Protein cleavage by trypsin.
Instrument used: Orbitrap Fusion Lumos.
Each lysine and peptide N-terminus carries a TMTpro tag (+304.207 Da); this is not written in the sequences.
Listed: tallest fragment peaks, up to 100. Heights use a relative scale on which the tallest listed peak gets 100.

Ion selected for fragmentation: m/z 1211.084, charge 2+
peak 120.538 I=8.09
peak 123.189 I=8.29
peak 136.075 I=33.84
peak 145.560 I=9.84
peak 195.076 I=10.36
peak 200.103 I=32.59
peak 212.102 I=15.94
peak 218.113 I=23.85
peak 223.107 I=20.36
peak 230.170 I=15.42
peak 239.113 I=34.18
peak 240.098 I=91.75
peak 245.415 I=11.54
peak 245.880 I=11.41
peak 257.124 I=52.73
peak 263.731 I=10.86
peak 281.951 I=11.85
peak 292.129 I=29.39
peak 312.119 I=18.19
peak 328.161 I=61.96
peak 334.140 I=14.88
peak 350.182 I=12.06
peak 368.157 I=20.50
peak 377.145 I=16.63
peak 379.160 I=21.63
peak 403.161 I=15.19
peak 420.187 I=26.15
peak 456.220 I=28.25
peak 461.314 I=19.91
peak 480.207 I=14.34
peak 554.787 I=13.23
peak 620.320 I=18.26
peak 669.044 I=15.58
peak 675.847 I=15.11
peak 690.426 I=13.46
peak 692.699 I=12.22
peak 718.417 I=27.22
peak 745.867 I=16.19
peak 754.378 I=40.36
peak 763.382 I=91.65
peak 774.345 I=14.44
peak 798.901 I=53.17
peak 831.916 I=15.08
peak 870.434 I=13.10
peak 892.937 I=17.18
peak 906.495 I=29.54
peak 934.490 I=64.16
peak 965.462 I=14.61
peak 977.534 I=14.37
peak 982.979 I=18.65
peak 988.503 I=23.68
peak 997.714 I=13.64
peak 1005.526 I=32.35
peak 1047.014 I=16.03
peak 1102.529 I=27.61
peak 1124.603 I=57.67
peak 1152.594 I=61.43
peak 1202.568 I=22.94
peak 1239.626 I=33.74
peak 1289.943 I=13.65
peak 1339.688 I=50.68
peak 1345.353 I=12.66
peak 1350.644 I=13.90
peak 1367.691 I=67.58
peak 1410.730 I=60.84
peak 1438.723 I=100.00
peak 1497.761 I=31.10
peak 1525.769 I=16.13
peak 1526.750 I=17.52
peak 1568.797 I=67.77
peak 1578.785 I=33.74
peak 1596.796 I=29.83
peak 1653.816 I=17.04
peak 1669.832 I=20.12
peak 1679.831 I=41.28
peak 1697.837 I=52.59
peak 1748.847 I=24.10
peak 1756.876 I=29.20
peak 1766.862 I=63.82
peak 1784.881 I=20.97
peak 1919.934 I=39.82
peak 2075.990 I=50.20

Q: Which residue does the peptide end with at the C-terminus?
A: It is alanine (A).

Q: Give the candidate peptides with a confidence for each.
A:
* RQESEAFSQASATSYQQQA | 0.99

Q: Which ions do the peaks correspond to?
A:
- 136.075: Imm-Y
- 200.103: y2-H2O
- 218.113: y2
- 257.124: QQ internal
- 292.129: YQ internal
- 328.161: y3-H2O
- 379.160: SYQ internal
- 420.187: YQQ internal
- 456.220: y4-H2O
- 461.314: b1
- 480.207: TSYQ internal
- 690.426: a3
- 718.417: b3
- 754.378: b11-H2O^2+
- 763.382: b11^2+
- 798.901: b12^2+
- 892.937: b14^2+
- 906.495: a5
- 934.490: b5
- 965.462: b15-H2O^2+
- 977.534: a6
- 988.503: b6-NH3
- 1005.526: b6
- 1102.529: b17^2+
- 1124.603: a7
- 1152.594: b7
- 1202.568: p-NH3^2+
- 1239.626: b8
- 1339.688: a9
- 1367.691: b9
- 1410.730: a10
- 1438.723: b10
- 1497.761: a11
- 1525.769: b11
- 1568.797: a12
- 1578.785: b12-H2O
- 1596.796: b12
- 1679.831: b13-H2O
- 1697.837: b13
- 1756.876: a14
- 1766.862: b14-H2O
- 1784.881: b14
- 2075.990: b16

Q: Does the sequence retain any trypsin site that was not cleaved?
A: 1 skipped, after R1.